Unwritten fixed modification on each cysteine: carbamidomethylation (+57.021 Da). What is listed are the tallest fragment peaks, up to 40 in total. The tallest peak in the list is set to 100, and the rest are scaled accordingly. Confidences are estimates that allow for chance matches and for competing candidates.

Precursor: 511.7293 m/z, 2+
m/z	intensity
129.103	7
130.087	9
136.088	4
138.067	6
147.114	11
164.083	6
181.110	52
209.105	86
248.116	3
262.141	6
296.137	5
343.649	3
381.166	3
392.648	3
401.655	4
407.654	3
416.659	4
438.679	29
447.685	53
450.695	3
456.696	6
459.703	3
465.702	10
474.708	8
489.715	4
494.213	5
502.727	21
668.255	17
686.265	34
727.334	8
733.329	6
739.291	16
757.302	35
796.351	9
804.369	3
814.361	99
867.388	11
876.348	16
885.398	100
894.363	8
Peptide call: not identified
Precursor neutral mass: 1021.444 Da

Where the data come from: Cleavage enzyme: trypsin. Run on Orbitrap Exploris 480, fragmented with HCD.